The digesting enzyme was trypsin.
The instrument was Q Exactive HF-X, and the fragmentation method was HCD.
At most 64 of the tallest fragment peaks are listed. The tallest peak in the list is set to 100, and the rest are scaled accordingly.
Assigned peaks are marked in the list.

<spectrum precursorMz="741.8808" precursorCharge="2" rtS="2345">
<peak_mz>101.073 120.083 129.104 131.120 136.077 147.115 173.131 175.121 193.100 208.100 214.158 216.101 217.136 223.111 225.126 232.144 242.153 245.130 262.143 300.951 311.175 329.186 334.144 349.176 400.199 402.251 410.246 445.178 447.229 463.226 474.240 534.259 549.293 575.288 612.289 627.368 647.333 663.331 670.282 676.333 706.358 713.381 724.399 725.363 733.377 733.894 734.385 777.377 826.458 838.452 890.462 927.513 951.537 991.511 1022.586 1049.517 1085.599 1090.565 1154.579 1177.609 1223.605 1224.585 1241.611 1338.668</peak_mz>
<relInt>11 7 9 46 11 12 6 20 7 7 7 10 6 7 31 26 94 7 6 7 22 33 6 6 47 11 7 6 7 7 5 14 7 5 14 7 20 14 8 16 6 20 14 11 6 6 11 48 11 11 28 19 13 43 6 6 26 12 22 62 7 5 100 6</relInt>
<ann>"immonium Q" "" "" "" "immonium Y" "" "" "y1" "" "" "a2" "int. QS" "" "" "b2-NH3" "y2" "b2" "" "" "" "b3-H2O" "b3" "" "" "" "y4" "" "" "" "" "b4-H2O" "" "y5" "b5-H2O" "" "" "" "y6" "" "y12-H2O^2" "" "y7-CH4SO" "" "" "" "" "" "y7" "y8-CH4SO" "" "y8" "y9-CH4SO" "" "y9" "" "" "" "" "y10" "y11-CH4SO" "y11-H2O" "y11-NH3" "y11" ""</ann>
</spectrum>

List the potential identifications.
1) IQSYTINNM[+15.9949]GIGR (confident)

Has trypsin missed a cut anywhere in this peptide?
Zero.

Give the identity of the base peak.
What appears at m/z 1241.611 is y11, namely the last 11 residues (SYTINNMGIGR), charge 1+.